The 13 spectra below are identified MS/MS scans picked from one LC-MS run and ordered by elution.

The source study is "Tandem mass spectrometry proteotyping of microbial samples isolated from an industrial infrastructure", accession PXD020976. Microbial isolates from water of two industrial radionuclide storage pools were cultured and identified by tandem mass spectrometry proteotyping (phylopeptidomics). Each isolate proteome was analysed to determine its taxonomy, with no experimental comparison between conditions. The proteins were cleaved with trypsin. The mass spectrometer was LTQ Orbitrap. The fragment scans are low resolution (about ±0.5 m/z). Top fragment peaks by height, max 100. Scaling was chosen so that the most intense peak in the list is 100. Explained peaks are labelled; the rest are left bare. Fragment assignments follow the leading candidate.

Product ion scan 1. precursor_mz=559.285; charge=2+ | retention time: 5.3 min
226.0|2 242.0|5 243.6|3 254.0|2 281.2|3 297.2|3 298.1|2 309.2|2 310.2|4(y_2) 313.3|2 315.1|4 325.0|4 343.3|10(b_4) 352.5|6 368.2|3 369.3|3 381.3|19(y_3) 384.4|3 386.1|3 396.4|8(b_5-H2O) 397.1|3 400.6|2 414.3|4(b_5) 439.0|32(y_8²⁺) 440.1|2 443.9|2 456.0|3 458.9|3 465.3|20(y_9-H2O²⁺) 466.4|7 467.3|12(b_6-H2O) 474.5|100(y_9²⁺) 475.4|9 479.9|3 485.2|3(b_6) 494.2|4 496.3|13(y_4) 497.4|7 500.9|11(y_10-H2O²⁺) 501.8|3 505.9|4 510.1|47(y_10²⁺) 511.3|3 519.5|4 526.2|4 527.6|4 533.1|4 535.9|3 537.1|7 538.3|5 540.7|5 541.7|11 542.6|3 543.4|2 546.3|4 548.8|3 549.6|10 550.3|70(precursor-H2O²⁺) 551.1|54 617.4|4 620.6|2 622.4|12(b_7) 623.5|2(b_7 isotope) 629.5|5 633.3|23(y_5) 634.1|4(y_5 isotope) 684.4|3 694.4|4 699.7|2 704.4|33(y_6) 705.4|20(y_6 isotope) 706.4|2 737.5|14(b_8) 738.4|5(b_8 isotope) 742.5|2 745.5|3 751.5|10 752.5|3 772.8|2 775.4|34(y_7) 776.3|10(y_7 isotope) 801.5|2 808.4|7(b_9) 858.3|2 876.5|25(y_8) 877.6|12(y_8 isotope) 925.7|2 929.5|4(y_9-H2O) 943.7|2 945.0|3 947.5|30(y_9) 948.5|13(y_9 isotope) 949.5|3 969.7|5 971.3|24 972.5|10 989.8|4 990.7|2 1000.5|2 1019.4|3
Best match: VAATAAHDAYK, probability 99%
Bonds covered: 9 of 10; Source protein: 14-3-3 protein (LEL_03517, A0A168J5J4); Order not shown by the fragments: Y10-K11

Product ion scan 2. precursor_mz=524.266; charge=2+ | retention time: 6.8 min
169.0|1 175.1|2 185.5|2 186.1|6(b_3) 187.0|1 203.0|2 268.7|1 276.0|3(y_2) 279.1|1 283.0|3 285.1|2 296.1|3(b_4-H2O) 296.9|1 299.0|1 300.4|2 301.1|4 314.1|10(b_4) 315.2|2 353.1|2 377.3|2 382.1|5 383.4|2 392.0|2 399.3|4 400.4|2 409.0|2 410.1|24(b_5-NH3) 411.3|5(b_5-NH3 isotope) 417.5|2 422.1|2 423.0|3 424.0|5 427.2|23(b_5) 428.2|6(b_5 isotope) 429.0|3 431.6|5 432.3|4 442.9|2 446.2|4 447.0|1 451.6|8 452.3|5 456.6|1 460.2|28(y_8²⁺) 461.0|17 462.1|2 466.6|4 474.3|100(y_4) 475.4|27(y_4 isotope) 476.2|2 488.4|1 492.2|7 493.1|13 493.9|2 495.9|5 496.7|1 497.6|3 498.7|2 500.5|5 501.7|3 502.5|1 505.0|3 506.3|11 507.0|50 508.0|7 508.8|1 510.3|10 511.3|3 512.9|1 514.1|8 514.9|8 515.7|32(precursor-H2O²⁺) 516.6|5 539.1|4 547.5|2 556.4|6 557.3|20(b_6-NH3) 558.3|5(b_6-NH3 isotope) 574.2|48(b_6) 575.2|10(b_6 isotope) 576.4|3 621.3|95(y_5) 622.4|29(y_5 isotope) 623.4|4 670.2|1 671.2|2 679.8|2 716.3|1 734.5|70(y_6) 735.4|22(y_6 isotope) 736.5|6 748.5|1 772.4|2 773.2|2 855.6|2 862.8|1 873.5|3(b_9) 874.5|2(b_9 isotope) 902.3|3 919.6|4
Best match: GAGQIM(ox)PTTR, probability 99%
Bonds covered: 7 of 9; Source protein: Elongation factor 2 (LEL_00609, A0A168JZN6); Order not shown by the fragments: G1-A2, P7-T8

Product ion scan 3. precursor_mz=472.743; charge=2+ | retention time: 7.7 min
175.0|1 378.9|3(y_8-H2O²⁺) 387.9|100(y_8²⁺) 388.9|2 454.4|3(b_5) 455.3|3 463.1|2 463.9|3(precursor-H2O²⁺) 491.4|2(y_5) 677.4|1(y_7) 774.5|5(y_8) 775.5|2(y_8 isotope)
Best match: GLPGEGTASR, probability 90%
Bonds covered: 3 of 9; Source protein: Mitochondrial phosphate carrier protein (LEL_05755, A0A168G5X5); Order not shown by the fragments: G1-L2, G4-E5, G6-R10

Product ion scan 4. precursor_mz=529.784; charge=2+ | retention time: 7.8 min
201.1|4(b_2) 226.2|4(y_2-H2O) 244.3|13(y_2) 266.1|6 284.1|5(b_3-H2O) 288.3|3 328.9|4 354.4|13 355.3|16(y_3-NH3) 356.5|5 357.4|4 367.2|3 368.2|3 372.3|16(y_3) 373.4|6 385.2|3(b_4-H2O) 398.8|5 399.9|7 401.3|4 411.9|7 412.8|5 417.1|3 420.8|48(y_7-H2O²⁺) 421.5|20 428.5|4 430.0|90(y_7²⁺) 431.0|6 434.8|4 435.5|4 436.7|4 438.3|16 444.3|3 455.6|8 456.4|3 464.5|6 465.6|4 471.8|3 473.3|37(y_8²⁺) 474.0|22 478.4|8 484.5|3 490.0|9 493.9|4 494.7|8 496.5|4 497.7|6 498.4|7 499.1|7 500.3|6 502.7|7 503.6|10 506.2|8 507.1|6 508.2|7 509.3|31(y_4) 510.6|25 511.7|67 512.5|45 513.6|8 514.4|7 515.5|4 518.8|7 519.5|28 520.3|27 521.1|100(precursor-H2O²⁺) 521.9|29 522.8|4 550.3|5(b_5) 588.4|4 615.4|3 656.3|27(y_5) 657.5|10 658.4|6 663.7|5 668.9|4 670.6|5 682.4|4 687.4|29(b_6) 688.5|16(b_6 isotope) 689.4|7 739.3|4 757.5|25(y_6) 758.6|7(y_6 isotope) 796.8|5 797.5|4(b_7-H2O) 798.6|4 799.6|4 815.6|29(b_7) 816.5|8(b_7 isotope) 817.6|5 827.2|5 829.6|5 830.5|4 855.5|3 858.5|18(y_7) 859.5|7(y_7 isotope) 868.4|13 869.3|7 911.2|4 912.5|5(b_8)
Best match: LSTTFHQPK, probability 99%
Bonds covered: 8 of 8; Source protein: 60S ribosomal protein L23 (LEL_09136, A0A168CX62); Order not shown by the fragments: none

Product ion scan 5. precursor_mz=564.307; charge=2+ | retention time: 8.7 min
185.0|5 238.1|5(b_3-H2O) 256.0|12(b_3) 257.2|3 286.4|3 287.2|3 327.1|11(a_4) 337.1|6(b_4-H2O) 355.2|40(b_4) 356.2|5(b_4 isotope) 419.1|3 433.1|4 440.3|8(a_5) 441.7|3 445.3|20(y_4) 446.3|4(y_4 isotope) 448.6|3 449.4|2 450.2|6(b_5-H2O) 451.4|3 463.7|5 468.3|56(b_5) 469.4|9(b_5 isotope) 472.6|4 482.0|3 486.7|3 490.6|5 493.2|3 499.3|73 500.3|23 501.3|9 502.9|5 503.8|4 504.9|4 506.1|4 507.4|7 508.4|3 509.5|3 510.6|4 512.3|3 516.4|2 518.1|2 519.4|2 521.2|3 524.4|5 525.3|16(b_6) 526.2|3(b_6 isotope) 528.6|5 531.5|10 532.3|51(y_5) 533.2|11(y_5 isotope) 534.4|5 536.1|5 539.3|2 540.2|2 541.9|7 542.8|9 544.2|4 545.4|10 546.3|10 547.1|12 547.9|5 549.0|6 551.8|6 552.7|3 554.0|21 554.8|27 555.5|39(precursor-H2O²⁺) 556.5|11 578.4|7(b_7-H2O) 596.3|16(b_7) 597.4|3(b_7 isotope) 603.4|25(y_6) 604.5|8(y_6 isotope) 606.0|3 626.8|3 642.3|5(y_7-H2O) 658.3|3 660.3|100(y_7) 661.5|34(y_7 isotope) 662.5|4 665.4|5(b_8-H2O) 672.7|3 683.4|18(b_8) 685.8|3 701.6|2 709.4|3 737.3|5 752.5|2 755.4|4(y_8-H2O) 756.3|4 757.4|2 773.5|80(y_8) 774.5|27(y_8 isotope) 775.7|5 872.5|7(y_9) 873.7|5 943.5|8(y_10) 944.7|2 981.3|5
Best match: SPAVIGASPNSK, probability 99%
Bonds covered: 7 of 11; Source protein: NAD-specific glutamate dehydrogenase (LEL_02317, A0A168I6L0); Order not shown by the fragments: S1-P2, P9-K12

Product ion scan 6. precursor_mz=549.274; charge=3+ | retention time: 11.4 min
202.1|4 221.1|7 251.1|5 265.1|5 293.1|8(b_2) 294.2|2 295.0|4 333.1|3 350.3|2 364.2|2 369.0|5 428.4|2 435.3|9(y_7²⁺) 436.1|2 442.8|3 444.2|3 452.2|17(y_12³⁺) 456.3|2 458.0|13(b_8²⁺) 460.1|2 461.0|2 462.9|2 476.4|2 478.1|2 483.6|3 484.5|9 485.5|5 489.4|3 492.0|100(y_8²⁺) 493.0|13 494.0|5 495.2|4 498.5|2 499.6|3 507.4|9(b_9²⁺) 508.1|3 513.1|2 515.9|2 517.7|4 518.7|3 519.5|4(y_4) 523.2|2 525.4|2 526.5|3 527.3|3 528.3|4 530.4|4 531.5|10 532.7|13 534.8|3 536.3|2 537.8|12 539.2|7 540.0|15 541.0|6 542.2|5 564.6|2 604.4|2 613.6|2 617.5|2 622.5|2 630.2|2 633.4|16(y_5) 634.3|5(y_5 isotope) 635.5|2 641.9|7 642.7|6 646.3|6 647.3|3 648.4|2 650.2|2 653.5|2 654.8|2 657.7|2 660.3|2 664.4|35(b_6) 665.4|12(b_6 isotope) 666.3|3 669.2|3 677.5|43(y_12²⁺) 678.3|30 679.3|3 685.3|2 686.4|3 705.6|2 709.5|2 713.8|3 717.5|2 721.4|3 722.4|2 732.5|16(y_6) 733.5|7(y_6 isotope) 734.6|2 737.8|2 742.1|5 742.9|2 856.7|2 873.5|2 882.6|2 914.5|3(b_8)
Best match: YEAGKDIHVNWTGR, probability 99%
Bonds covered: 6 of 13; Source protein: 6-phosphogluconate dehydrogenase, decarboxylating (LEL_00173, A0A162KVZ5); Order not shown by the fragments: Y1-E2, A3-D6, W11-R14

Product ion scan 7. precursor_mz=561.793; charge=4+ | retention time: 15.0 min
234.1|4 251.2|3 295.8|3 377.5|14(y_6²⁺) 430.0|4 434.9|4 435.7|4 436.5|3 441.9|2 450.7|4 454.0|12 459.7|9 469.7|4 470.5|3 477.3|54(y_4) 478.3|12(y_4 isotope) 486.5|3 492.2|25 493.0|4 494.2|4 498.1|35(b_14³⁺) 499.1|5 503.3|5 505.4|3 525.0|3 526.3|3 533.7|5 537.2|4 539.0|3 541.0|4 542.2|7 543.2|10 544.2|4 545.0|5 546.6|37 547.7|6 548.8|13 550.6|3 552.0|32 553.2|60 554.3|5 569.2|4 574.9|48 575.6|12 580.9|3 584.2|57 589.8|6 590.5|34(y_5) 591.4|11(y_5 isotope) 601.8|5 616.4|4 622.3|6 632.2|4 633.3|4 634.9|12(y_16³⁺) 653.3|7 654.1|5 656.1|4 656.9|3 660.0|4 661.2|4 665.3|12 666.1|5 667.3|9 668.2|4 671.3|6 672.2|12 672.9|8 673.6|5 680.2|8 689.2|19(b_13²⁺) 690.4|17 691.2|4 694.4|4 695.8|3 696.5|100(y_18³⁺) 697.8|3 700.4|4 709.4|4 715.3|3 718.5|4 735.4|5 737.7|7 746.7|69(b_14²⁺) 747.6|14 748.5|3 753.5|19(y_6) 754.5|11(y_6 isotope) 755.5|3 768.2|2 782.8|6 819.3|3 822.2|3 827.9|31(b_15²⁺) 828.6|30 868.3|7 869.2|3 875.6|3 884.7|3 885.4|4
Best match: GTAIVLHLKDEQADYLNESK, probability 99%
Bonds covered: 6 of 19; Source protein: Heat shock protein 90 (LEL_10053, A0A168ATP8); Order not shown by the fragments: G1-T2, A3-I4, V5-A13, N17-K20

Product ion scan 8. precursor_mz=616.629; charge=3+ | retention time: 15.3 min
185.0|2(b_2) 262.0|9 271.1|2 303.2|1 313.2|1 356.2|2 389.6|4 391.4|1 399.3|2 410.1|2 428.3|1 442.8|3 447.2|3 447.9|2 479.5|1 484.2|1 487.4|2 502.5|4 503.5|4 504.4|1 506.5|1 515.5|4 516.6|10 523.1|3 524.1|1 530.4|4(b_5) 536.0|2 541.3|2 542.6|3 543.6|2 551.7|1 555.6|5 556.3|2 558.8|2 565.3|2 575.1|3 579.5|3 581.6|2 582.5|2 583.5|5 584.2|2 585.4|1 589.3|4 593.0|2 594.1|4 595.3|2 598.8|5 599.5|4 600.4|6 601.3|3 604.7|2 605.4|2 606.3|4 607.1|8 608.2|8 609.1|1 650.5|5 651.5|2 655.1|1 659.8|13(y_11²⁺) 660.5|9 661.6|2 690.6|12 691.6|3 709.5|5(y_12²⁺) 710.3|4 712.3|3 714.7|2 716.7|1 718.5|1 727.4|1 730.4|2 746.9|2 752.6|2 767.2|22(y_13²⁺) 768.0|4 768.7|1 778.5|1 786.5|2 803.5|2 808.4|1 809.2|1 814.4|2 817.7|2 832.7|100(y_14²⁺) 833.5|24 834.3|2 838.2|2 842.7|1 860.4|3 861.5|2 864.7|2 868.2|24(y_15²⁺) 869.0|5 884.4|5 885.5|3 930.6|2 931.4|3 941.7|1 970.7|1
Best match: IAMDVASSEFYKTEEK, probability 99%
Bonds covered: 5 of 15; Source protein: Enolase (LEL_03429, A0A168J2T7); Order not shown by the fragments: A6-K16

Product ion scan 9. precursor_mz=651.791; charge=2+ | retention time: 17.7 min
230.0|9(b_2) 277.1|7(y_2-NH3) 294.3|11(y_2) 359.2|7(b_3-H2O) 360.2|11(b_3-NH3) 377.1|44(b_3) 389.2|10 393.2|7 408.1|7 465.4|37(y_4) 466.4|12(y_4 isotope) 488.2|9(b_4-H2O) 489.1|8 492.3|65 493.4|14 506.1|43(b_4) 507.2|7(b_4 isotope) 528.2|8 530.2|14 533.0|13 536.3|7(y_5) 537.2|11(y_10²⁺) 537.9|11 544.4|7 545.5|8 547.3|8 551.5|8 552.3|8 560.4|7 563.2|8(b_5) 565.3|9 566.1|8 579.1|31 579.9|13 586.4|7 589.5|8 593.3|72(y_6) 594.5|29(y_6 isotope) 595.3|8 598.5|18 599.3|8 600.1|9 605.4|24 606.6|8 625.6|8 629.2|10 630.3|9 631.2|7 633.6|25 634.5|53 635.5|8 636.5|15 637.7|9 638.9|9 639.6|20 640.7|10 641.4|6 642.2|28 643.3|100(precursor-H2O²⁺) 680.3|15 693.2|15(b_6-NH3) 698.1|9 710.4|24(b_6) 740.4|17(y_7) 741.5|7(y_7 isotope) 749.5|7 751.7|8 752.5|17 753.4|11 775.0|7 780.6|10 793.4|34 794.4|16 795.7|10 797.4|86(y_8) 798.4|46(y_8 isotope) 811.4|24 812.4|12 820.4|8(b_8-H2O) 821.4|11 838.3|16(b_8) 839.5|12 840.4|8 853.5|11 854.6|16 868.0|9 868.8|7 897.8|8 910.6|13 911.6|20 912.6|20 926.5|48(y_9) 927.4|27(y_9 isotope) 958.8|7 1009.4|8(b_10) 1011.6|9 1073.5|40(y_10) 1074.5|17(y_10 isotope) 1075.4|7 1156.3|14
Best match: NDFEGFGAGNFK, probability 99%
Bonds covered: 8 of 11; Source protein: 4-hydroxyphenylpyruvate dioxygenase (LEL_09580, A0A162MV63); Order not shown by the fragments: N1-D2, G9-N10, F11-K12

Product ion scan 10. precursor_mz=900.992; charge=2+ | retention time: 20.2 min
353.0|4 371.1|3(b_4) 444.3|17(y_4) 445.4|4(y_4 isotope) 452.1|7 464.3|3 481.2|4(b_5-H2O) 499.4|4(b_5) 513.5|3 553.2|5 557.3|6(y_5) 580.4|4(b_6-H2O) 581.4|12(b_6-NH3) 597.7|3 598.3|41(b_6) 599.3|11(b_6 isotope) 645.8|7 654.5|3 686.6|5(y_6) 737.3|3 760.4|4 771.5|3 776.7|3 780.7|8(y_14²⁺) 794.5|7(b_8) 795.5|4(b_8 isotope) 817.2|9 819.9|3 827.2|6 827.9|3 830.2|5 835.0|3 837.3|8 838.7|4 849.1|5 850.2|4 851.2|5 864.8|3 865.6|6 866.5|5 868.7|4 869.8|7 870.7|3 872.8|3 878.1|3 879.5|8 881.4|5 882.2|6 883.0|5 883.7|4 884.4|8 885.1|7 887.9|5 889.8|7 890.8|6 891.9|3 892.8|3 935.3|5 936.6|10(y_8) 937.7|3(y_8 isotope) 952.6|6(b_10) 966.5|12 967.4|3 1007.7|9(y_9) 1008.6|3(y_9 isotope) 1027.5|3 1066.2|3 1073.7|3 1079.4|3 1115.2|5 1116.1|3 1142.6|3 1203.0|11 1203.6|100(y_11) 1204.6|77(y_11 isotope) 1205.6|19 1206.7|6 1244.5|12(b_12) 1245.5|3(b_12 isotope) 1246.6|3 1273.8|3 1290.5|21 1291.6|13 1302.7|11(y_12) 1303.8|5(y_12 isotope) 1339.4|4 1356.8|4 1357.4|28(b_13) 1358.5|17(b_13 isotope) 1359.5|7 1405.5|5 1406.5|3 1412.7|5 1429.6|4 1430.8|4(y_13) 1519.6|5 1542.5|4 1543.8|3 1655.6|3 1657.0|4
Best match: AAVEQVPVASYELPLSK, probability 99%
Bonds covered: 10 of 16; Source protein: 3-methyl-2-oxobutanoate dehydrogenase (2-methylpropanoyl-transferring) (LEL_07974, A0A168EY51); Order not shown by the fragments: A1-V3, P7-V8, P14-K17

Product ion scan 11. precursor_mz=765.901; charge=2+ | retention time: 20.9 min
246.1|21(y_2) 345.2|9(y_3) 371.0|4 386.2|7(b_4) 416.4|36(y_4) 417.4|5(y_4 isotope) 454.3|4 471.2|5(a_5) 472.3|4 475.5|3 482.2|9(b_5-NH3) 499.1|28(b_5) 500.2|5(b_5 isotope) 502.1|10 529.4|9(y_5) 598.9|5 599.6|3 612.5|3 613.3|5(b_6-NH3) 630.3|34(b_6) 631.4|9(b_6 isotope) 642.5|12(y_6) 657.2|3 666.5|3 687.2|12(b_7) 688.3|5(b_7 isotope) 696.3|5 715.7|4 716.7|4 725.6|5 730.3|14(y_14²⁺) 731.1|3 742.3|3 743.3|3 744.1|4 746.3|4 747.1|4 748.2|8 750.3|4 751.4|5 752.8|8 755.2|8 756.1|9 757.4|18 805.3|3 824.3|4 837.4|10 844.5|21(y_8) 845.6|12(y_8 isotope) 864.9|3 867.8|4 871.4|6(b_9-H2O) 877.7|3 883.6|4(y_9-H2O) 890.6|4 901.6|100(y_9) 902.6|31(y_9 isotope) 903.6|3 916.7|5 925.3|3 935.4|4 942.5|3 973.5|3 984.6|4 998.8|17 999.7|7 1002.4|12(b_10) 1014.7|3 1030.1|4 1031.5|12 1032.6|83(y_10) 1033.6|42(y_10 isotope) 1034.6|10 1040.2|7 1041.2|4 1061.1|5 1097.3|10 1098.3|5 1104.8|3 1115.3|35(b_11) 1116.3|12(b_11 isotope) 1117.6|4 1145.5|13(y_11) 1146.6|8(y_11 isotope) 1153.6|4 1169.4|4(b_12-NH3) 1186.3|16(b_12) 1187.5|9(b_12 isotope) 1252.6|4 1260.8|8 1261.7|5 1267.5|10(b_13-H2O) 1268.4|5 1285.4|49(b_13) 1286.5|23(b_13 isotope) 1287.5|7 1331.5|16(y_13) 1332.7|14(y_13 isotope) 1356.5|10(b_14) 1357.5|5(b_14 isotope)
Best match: AQADIMGSDLIAVAR, probability 99%
Bonds covered: 12 of 14; Source protein: Isocitrate lyase (LEL_04685, A0A162K4J3); Order not shown by the fragments: A3-D4, S8-D9

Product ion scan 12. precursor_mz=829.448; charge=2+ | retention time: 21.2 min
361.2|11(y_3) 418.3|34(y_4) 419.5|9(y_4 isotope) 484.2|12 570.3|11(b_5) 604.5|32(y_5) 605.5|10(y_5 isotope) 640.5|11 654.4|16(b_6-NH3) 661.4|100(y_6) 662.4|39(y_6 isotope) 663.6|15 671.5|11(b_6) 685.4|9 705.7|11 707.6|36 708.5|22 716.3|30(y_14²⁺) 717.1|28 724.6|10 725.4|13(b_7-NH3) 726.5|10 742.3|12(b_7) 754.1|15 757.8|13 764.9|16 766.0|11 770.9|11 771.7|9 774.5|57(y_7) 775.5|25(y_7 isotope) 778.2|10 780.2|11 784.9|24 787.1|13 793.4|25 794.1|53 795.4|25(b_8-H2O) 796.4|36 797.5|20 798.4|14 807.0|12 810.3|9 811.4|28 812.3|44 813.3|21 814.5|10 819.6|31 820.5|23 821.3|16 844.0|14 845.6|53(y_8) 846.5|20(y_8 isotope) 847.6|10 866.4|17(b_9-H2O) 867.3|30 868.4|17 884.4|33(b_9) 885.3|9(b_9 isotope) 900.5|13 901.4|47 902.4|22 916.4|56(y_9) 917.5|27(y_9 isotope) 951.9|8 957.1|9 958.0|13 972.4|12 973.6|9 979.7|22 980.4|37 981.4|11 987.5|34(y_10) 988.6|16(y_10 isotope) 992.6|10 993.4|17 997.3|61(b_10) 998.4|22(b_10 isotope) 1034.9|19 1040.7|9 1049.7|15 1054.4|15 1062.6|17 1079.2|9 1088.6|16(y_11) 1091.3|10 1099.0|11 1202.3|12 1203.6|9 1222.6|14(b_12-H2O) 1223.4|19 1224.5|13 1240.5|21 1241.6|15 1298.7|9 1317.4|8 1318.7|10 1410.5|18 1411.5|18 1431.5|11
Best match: LINDNTAAALGWGITK, probability 99%
Bonds covered: 10 of 15; Source protein: Heat shock protein (LEL_00375, A0A168JST3); Order not shown by the fragments: N3-N5, I14-K16

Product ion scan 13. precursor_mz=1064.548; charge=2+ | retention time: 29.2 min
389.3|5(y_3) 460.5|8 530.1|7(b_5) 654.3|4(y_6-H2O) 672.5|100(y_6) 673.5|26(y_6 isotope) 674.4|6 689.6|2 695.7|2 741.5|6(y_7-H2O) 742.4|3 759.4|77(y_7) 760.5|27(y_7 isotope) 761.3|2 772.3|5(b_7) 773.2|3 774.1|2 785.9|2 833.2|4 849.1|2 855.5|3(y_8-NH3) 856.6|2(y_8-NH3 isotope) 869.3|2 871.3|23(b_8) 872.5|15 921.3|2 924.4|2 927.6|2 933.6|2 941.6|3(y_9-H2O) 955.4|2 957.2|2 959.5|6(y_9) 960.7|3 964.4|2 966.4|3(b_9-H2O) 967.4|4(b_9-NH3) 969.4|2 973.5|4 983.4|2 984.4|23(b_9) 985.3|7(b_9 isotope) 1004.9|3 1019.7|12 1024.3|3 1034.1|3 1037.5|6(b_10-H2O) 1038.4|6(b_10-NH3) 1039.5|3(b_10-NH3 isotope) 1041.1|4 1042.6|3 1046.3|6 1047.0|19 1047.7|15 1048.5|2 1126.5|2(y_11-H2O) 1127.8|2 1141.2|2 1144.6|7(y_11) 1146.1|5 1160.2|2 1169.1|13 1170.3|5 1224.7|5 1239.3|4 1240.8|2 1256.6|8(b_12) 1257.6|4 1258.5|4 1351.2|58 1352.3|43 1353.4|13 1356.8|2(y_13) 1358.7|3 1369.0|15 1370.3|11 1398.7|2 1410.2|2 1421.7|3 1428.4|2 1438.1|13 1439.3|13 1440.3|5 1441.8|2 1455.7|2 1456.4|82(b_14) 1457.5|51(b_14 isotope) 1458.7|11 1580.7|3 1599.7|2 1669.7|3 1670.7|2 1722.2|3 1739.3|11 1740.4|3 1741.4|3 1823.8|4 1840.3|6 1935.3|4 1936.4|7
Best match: (ac)-SSAEINQVLANSLSPDATLR, probability 99%
Bonds covered: 9 of 19; Source protein: Importin-95 (LEL_04453, A0A168HDD2); Order not shown by the fragments: S1-I5, N6-Q7, A10-N11, P15-A17, T18-R20